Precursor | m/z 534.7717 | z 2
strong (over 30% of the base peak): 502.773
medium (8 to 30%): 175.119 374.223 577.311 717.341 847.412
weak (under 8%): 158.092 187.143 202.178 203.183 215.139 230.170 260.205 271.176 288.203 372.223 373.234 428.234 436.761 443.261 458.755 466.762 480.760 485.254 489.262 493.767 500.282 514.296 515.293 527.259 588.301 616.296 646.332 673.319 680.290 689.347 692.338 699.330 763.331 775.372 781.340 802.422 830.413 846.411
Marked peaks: 158.092 y(1)-NH3 | 175.119 y(1) | 230.170 tag ion | 271.176 y(2)-NH3 | 288.203 y(2) | 372.223 y(3)-NH3 | 428.234 b(2)-CH4SO | 485.254 b(3)-CH4SO | 502.773 precursor-CH4SO 2+ | 577.311 y(5) | 616.296 b(4)-CH4SO | 680.290 b(4) | 692.338 y(6) | 717.341 b(5)-CH4SO | 763.331 b(5)-H2O | 781.340 b(5)
Possible peptides:
1. (tmt)-M(ox)DGMTIR (confidence 99%)
Modifications: a TMT 6/10/11-plex tag on the N-terminus and oxidation on M1
Precursor error: -1.7 ppm
Share of listed intensity explained: 72%
Bonds covered: 5 of 6
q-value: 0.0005
Protein match: Spliceosome associated factor 3, U4/U6 recycling protein (Sart3, Q9JLI8)
Location: 861-867
Taxon: Mus musculus
Stretches of unproven order: G3-M4

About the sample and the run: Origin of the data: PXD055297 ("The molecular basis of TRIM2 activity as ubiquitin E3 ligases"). The study's record names Homo sapiens and Mus musculus. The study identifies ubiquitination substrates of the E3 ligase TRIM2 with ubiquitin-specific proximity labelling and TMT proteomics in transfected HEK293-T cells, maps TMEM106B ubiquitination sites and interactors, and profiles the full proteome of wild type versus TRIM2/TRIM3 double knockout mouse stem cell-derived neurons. Experimental condition: method: TMT isobaric labelling, high pH reversed-phase fractionation, nanoLC-MS/MS DDA; fraction: fraction 10. Digestion protease: trypsin. Dissociation method: HCD.